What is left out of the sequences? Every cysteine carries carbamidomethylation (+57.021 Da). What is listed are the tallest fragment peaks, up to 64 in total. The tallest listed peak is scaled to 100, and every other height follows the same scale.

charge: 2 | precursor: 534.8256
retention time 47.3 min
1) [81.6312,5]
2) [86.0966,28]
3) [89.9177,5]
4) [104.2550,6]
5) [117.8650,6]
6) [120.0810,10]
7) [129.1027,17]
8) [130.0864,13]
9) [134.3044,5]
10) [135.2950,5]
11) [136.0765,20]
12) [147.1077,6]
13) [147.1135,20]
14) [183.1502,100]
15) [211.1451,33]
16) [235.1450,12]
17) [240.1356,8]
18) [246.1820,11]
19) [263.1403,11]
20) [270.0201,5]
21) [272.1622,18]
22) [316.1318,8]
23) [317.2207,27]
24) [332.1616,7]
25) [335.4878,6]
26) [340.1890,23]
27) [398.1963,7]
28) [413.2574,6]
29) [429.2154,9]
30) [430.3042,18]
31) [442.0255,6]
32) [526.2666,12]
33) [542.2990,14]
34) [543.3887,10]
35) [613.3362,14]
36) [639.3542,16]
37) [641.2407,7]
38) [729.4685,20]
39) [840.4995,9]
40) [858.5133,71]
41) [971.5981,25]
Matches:
  PIEWIIAVK - confident, 99%
Mods: none
Precursor error: -1.2 ppm
Intensity explained: 74%
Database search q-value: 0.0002
Peak identities:
86.0966	immonium L/I
129.1027	y1-H2O
130.0864	y1-NH3
147.1135	y1
183.1502	a2
211.1451	b2
246.1820	y2
316.1318	int. EW
317.2207	y3
340.1890	b3
413.2574	int. WII
429.2154	int. IEW
430.3042	y4
526.2666	b4
542.2990	int. IEWI
543.3887	y5
639.3542	b5
729.4685	y6
840.4995	y7-H2O
858.5133	y7
971.5981	y8

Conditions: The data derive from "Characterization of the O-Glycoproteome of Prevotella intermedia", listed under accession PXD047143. Species of origin: Prevotella intermedia ATCC 25611 = DSM 20706. Sample conditions: strain: ATCC 25611. Digestion of the proteins employed trypsin. The mass spectrometer was Orbitrap Fusion Lumos.